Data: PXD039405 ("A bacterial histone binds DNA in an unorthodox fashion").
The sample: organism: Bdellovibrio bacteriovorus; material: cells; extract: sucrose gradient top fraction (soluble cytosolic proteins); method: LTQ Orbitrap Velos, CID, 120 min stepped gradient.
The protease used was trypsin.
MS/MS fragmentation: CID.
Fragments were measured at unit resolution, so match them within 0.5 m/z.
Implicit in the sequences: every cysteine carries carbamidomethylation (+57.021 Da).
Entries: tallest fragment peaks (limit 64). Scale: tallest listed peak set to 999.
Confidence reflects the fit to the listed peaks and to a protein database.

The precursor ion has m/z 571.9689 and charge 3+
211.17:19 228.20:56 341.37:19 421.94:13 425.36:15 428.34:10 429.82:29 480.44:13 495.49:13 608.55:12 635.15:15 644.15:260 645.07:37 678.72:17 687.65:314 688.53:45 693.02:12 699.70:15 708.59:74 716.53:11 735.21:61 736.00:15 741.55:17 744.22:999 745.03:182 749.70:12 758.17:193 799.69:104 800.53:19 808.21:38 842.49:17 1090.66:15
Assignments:
ion	m/z
y7	842.49
y9	1090.66
y11^2	644.15
y11^3	429.82
y12^2	687.65
y13^2	744.22
y14^2	808.21
b2	228.20
y13-18^2	735.21
y14-17^2	799.69
b7-17	708.59
Top candidate: VQLSPVTFTSNDHLR [0.99]
Mods: none | Formula: C75H120N22O24 | Explained intensity: 74% | Bond coverage: 6 of 14 | Precursor neutral mass: 1712.885 Da | Order taken from the database: P5-V6, T7-F8, T9-R15